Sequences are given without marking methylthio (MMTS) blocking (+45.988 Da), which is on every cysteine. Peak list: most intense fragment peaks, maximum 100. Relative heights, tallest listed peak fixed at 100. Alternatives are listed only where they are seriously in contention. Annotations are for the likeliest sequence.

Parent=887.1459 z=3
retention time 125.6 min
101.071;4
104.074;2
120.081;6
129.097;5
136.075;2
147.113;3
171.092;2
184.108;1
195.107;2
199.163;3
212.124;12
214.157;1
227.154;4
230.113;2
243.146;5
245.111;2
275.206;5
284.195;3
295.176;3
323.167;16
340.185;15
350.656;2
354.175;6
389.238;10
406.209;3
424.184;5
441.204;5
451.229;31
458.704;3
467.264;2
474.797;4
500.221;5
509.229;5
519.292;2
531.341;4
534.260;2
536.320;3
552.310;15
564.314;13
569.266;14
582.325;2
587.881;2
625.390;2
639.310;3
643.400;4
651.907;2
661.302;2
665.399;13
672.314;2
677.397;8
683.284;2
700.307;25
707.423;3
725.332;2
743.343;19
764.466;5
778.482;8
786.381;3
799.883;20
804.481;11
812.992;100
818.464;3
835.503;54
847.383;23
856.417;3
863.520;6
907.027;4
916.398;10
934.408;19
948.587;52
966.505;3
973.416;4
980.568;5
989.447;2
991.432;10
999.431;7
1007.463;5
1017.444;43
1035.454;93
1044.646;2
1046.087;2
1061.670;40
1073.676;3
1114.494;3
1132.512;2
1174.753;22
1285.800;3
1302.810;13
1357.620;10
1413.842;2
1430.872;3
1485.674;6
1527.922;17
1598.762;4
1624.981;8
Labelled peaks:
- y1 +K, 147.113
- y2 +K, 275.206
- y4 +YN, 552.310
- y5 +I, 665.399
- y6 +I, 778.482
- y7 +G, 835.503
- y8 +L, 948.587
- y8++, 474.797
- y9 +I, 1061.670
- y9++, 531.341
- y10 +L, 1174.753
- y10++, 587.881
- y11 +Q, 1302.810
- y11++, 651.907
- y12 +Q, 1430.872
- y13 +P, 1527.922
- y13++, 764.466
- y14 +P, 1624.981
- y14++, 812.992
- y15++ +T, 863.520
- y16++ +S, 907.027
- y17++ +F, 980.568
- y18++ +M, 1046.087
- b2 +QT, 230.113
- b4 +QT[Dehydrated], 441.204
- b5 +Q, 569.266
- b6 +M, 700.307
- b7 +F, 847.383
- b8 +S, 934.408
- b9 +T, 1035.454
- b10 +P, 1132.512
- b12 +PQ, 1357.620
- b13 +Q, 1485.674
- b14 +L, 1598.762
- y9-NH3, 1044.646
- y11-NH3++, 643.400
- y12-NH3, 1413.842
- y12-NH3++, 707.423
- y14-NH3++, 804.481
- b4-NH3, 424.184
- b6-NH3, 683.284
- b8-H2O, 916.398
- b9-H2O, 1017.444
- b10-H2O, 1114.494
- a1, 101.071
- a6, 672.314
- a9, 1007.463
- NK internal, 243.146
- ILG internal, 284.195
- PQQ internal, 354.175
- YNK internal, 406.209
- PPQQ internal, 451.229
- PQQL internal, 467.264
- IYNK internal, 519.292
- PPQQL internal, 564.314
- PPQQLI internal, 677.397
- immonium F, 120.081
- immonium Y, 136.075
Hits: {"QTQT[Dehydrated]QMFSTPPQQLILGIIYNKK": 0.75, "QT[Dehydrated]QTQMFSTPPQQLILGIIYNKK": 0.10}
Positional isomers that this scan does not fully resolve.

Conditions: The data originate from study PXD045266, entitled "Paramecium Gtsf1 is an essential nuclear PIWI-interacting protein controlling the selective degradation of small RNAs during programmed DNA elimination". Sample from Paramecium triaurelia. Recorded for this sample: strain: 51; material: whole cells; time: about 1.5 h before onset of autogamy; extract: anti-FLAG immunoprecipitation. Digestion was done with trypsin. The experiment used LTQ Orbitrap Elite as its mass spectrometer.